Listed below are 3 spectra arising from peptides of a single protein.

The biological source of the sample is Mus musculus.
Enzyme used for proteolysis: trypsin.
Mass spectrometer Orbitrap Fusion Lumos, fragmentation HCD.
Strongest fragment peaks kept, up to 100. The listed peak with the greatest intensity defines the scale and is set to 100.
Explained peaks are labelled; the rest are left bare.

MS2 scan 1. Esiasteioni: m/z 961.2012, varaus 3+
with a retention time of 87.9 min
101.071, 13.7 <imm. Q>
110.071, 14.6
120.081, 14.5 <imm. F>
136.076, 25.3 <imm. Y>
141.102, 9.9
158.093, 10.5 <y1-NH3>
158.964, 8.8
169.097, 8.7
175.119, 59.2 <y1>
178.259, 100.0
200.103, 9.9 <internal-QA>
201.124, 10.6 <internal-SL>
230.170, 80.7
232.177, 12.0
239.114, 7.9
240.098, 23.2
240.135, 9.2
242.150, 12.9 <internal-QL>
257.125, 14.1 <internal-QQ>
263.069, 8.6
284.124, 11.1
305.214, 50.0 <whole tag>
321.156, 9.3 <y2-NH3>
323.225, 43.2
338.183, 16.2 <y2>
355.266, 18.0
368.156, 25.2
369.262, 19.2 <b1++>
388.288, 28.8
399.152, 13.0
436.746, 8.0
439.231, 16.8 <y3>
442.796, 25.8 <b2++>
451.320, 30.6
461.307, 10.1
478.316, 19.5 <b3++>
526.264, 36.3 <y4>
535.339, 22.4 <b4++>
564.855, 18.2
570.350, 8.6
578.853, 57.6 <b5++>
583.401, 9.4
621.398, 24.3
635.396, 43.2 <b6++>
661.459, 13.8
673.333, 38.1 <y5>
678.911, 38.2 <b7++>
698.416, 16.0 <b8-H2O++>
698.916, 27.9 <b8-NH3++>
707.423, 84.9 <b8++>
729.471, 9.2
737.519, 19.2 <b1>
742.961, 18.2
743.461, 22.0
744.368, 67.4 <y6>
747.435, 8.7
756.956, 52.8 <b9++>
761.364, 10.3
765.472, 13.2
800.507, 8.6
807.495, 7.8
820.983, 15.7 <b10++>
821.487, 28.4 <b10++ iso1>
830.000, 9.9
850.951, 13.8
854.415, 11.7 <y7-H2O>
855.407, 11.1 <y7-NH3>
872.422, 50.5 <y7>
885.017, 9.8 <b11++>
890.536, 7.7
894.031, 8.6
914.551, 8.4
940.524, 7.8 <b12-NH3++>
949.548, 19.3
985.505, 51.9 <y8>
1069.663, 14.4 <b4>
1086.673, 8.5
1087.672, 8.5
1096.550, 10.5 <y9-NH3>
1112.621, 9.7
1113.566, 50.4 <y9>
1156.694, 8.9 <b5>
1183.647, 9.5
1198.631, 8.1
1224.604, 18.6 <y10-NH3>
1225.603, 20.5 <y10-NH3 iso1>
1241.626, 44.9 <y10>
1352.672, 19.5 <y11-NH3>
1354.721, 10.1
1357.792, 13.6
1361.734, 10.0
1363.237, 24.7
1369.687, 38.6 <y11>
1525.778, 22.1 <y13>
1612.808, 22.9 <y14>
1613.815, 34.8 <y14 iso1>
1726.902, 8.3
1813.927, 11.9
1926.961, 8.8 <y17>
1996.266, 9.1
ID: (+304.21)-K(+304.21)FANSLSGVQQQLQAFSTYR
Confidence in the match: 99%
Other contenders: none

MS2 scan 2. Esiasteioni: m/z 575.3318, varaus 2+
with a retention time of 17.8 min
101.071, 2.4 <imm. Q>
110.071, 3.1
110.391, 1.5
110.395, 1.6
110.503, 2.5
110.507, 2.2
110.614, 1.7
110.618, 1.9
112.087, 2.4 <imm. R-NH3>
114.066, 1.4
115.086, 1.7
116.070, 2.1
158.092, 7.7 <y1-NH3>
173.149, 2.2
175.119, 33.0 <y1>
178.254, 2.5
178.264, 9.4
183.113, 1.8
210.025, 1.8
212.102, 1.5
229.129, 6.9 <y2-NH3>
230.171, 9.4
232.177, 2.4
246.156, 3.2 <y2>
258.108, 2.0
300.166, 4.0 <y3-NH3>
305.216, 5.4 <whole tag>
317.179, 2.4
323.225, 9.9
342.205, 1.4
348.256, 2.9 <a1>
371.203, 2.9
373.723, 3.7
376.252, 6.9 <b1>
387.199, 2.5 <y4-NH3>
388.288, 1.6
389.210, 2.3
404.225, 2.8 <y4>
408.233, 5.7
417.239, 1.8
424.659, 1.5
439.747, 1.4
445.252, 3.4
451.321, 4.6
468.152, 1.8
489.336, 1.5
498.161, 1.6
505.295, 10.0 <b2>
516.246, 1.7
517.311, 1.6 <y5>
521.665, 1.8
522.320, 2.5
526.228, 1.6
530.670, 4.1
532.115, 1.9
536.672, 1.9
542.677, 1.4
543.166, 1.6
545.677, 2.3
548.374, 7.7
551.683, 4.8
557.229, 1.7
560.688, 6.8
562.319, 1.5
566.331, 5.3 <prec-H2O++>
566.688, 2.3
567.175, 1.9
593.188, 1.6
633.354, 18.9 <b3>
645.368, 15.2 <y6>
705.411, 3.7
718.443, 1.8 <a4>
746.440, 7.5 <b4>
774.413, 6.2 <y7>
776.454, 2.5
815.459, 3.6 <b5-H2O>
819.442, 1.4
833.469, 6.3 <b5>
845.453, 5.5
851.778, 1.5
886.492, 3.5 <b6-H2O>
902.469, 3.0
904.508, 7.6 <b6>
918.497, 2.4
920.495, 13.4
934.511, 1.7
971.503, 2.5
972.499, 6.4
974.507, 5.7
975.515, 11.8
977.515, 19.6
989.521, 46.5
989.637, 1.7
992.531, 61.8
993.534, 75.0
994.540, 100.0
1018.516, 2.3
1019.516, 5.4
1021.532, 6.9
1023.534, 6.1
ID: (+304.21)-AEQLSAAR
Confidence in the match: 99%
Other contenders: none

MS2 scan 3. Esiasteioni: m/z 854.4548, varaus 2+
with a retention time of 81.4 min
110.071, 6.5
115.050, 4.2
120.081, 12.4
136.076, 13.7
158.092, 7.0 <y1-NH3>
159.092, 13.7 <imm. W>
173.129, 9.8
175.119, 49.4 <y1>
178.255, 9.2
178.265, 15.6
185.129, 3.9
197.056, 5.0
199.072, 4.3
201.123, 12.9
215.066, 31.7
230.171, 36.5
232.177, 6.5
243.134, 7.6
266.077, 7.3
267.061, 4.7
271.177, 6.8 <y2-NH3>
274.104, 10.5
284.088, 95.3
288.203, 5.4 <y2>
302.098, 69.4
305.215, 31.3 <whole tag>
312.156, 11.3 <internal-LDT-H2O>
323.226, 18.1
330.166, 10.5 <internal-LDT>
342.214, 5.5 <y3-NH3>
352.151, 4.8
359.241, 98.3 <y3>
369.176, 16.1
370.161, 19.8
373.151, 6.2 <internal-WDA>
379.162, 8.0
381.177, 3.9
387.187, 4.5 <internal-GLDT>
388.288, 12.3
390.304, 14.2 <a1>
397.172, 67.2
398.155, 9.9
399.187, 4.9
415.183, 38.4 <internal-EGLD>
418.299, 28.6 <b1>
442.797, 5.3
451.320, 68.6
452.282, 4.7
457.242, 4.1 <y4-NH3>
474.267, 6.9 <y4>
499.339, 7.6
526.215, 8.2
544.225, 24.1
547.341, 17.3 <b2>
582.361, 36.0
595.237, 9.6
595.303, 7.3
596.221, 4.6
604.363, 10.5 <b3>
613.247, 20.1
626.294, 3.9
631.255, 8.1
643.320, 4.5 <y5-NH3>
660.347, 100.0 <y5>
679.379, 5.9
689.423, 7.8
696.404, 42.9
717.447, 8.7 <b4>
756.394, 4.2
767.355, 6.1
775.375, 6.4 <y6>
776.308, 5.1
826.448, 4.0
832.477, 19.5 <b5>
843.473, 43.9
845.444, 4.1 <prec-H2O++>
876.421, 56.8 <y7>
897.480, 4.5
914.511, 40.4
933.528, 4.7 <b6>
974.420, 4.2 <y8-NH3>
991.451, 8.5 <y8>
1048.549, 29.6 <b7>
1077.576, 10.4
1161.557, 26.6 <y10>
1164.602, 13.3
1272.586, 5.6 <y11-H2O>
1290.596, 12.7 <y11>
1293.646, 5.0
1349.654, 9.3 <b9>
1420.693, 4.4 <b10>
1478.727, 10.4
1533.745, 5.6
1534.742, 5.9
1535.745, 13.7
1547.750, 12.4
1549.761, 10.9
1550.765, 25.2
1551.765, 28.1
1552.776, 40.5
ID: (+304.21)-LEGLDTDWDALR
Confidence in the match: 90%
Other contenders: none

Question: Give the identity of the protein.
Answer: Spectrin beta chain, erythrocytic (Sptb, P15508).